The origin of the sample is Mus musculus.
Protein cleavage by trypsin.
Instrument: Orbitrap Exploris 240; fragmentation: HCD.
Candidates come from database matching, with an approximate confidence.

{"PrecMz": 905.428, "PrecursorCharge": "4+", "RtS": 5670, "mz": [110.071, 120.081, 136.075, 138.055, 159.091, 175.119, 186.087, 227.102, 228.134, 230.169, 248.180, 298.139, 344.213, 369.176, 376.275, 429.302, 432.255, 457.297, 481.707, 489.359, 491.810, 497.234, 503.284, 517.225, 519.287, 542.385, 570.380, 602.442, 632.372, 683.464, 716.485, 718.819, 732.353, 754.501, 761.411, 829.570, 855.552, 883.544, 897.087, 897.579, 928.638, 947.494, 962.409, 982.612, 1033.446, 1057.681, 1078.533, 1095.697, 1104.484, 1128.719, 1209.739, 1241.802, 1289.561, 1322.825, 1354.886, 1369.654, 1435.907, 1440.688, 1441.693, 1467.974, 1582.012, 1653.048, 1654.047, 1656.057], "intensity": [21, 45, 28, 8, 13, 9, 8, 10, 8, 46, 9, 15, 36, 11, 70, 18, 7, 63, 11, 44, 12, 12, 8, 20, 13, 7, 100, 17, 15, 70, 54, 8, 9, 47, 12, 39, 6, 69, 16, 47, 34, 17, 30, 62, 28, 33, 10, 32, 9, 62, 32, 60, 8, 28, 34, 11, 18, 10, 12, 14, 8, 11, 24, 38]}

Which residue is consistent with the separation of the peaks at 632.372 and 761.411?
The gap equals 129.039 and corresponds to glutamate (E), which has a residue mass of 129.043.

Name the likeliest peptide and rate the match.
[TMT6plex]-LC[Carbamidomethyl]GGDDDAAGQFFPEAAQVAYQMWELSAVSR
Estimated confidence: 99%

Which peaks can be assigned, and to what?
imm F (120.081) | imm Y (136.075) | imm W (159.091) | y1 (175.119) | whole tag (230.169) | y4 (432.255) | b2 (503.284) | y5 (519.287) | y6 (632.372) | b5 (732.353) | y7 (761.411) | y8 (947.494) | b7 (962.409) | b8 (1033.446) | y9 (1078.533) | b9 (1104.484) | b11 (1289.561) | y11 (1369.654) | y12 (1440.688) | y12 isotope (1441.693)
Probable co-eluting peptide: [TMT6plex]-NLLLAEVINIIK[TMT6plex] (2+, m/z 906.09): y1 (376.275) | b2 (457.297) | y2 (489.359) | b3 (570.380) | y3 (602.442) | b4 (683.464) | y4 (716.485) | b5 (754.501) | y5 (829.570) | b6 (883.544) | y6 (928.638) | b7 (982.612) | y7 (1057.681) | b8 (1095.697) | y8 (1128.719) | b9 (1209.739) | y9 (1241.802) | b10 (1322.825) | y10 (1354.886) | b11 (1435.907) | y11 (1467.974)